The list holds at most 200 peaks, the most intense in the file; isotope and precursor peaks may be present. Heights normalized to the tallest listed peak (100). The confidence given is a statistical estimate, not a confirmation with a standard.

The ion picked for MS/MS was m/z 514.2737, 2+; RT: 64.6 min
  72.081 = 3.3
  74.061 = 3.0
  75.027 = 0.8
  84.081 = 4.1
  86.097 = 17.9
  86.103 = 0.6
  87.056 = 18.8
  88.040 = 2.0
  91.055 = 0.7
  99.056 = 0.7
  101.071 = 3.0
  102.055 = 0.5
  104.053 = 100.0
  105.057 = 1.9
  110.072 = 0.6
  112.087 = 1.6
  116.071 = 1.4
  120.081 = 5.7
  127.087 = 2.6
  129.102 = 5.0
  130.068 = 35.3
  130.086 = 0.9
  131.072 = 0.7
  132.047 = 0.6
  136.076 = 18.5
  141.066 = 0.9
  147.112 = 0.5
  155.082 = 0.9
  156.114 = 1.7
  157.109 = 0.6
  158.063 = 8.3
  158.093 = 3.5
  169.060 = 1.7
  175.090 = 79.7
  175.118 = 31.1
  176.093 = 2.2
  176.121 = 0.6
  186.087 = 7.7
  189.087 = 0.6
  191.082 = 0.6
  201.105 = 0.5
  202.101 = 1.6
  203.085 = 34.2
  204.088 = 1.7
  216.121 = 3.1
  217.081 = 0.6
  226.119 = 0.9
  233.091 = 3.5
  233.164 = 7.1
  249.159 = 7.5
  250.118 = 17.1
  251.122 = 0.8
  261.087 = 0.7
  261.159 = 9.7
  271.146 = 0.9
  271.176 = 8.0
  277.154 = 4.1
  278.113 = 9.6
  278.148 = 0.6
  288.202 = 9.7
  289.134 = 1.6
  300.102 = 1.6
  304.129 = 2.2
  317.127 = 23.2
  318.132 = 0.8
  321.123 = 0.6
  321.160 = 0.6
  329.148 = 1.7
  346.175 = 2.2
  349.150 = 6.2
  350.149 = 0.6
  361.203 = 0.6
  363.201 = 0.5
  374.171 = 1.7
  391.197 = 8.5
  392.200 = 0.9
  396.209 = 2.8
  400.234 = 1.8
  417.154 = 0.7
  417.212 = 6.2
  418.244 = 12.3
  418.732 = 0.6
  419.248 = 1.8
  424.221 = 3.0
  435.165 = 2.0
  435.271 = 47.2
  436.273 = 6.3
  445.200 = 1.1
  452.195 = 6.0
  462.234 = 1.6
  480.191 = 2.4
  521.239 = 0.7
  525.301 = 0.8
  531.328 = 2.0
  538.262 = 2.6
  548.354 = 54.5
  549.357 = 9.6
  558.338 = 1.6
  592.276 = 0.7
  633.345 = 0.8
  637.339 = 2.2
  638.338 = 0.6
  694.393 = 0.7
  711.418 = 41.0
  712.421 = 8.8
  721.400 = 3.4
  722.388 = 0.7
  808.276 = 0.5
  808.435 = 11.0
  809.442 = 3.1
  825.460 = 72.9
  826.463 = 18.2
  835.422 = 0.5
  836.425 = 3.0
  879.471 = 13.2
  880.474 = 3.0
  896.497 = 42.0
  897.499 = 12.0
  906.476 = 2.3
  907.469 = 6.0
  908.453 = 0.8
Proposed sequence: MANYIFIR (99%)
Theoretical neutral mass: 1026.5321 Da; Bond coverage: 7 of 7; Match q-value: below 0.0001; Protein match: Glucosyltransferase-S (gtfD, P49331); Protein's organism: Streptococcus mutans; Order not shown by the fragments: none
Peak identities:
immonium L/I	86.097
immonium N	87.056
immonium M	104.053
immonium M+i	105.057
immonium R-NH3	112.087
immonium F	120.081
immonium Y	136.076
y1-H2O	157.109
y1-NH3	158.093
a2	175.090
y1	175.118
a2+i	176.093
y1+i	176.121
internal AN	186.087
b2	203.085
b2+i	204.088
internal IF-CO	233.164
internal YI-CO	249.159
internal NY-CO	250.118
internal NY-CO+i	251.122
internal IF	261.159
y2-NH3	271.176
internal YI	277.154
internal NY	278.113
y2	288.202
a3	289.134
b3-NH3	300.102
b3	317.127
b3+i	318.132
internal ANY	349.150
internal NYI	391.197
internal NYI+i	392.200
y3-NH3	418.244
y3-NH3+i	419.248
internal YIF	424.221
y3	435.271
y3+i	436.273
a4	452.195
internal ANYI	462.234
b4	480.191
y4-NH3	531.328
internal NYIF	538.262
y4	548.354
y4+i	549.357
y5-NH3	694.393
y5	711.418
y5+i	712.421
y6-NH3	808.435
y6-NH3+i	809.442
y6	825.460
y6+i	826.463
b7-H2O	835.422
y7-NH3	879.471
y7-NH3+i	880.474
y7	896.497
y7+i	897.499

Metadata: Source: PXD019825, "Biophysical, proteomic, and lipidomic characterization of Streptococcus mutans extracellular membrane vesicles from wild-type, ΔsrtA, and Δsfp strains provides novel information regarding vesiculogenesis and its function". Sample: Streptococcus mutans serotype C. Sample conditions: material: cytoplasmic membrane; medium: Terleckyj defined medium; genotype: sfp deletion. Protease for the digest: trypsin. Instrument for these spectra: Q Exactive HF.